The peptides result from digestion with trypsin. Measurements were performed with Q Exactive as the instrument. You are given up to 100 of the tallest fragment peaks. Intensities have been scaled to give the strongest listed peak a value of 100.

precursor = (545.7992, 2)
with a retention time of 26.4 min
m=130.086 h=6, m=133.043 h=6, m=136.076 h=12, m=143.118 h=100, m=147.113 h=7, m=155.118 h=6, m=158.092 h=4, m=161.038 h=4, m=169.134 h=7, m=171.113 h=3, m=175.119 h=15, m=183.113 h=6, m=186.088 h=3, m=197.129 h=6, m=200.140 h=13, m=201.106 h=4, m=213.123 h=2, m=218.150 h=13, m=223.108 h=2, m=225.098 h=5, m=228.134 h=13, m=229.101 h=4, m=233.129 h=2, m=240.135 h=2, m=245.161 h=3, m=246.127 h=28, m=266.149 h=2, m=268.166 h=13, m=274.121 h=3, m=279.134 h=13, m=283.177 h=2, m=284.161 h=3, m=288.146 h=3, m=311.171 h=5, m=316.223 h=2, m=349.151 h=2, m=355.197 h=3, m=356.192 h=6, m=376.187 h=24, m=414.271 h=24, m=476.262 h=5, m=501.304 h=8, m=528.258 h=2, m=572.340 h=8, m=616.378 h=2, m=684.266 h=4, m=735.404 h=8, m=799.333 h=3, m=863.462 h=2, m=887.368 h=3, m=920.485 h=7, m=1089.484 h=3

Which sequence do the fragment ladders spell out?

A precursor at m/z 545.7992 with charge 2+ means a neutral mass of 1089.584 Da.

The y-ion series, read from the C-terminus, with a start of 19.018 (water plus a proton):
y1 147.113: +128.095 = K
y2 218.150: +71.037 = A
y4 414.271: +196.121 = possibly P + V (order not shown)
y5 501.304: +87.033 = S
y6 572.340: +71.036 = A
y7 735.404: +163.064 = Y
y8 863.462: +128.058 = Q
y9 920.485: +57.023 = G
From the final y ion to the full peptide (MH+): 170.11 = L/I with the terminal +57.02

b ladder, read from the N-terminal end, beginning with a proton (1.007):
b1 171.113: +170.106 = L/I with the terminal +57.02
b2 228.134: +57.021 = G
b3 356.192: +128.058 = Q

These singly charged ions give only part of the sequence: [Carbamidomethyl]-LGQYAS<gap 196.121>AK. Each L may be isoleucine.

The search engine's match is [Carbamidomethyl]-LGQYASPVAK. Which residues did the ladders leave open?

PV weighs 196.121, for the gap of 196.121.
Total: 1089.582 Da calculated, 1089.584 Da from the precursor.

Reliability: 90%
Fragment annotation: 130.086 [y1-NH3] | 136.076 [imm. Y] | 143.118 [a1] | 147.113 [y1] | 158.092 [int(GQ-CO)] | 169.134 [int(PV-CO)] | 171.113 [b1] | 186.088 [int(GQ)] | 197.129 [int(PV)] | 200.140 [a2] | 218.150 [y2] | 228.134 [b2] | 266.149 [int(SPV-H2O)] | 268.166 [int(PVA)] | 284.161 [int(SPV)] | 349.151 [int(GQY)] | 355.197 [int(ASPV)] | 356.192 [b3] | 414.271 [y4] | 501.304 [y5] | 572.340 [y6] | 735.404 [y7] | 863.462 [y8] | 920.485 [y9]